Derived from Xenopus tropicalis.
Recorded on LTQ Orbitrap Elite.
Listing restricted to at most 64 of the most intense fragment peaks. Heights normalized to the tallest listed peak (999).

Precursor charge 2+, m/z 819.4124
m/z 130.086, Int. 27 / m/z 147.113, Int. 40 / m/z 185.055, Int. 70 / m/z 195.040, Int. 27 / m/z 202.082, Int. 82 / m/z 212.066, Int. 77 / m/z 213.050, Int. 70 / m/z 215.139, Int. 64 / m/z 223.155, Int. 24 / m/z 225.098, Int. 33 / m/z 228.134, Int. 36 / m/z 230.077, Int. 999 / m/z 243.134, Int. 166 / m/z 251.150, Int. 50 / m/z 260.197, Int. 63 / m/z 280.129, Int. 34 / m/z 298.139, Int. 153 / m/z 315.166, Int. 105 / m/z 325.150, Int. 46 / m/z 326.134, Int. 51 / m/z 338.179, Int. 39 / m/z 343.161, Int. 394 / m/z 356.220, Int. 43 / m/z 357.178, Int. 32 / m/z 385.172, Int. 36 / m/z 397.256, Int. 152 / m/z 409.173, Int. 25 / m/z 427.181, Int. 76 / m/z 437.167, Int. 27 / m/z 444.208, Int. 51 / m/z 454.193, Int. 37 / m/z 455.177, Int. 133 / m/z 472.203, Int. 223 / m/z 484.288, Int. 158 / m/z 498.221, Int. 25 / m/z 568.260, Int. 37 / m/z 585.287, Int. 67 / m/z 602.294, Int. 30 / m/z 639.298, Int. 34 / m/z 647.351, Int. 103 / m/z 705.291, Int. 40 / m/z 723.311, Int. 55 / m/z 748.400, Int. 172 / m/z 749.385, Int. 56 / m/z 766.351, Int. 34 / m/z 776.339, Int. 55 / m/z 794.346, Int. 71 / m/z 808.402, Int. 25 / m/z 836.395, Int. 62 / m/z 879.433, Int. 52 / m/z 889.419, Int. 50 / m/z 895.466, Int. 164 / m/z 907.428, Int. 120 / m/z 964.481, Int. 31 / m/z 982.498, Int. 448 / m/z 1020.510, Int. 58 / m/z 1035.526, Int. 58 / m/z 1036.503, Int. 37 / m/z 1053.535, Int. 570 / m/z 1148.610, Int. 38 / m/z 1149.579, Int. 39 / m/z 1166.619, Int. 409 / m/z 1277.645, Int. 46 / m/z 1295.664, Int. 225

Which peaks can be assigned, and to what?
* 147.11 = y1
* 260.20 = y2
* 397.26 = y3
* 484.29 = y4
* 647.35 = y5
* 748.40 = y6
* 895.47 = y7
* 982.50 = y8
* 1053.54 = y9
* 1166.62 = y10
* 1295.66 = y11
* 230.08 = b2
* 343.16 = b3
* 472.20 = b4
* 585.29 = b5
* 130.09 = y1-NH3
* 964.48 = y8-H2O
* 1035.53 = y9-H2O
* 1036.50 = y9-NH3
* 1148.61 = y10-H2O
* 1277.65 = y11-H2O
* 212.07 = b2-H2O
* 213.05 = b2-NH3
* 325.15 = b3-H2O
* 326.13 = b3-NH3
* 454.19 = b4-H2O
* 455.18 = b4-NH3
* 568.26 = b5-NH3
* 639.30 = b6-NH3
* 202.08 = a2
* 315.17 = a3
* 444.21 = a4
* 215.14 = LQ(+0.98)-CO internal
* 223.16 = HI-CO internal
* 225.10 = SH internal
* 228.13 = NL internal
* 243.13 = LQ(+0.98) internal
* 251.15 = HI internal
* 338.18 = SHI internal
* 356.22 = LQ(+0.98)L internal
* 357.18 = NLQ(+0.98) internal

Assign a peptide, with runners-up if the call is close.
DNLQ(+0.98)LASFTYSHIK (confident, 99%)

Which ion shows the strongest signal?
m/z 230.077 corresponds to b2, i.e. the first 2 residues (DN), charge 1+.

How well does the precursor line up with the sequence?
Against the calculated m/z of 819.4121, the error is +0.3 ppm.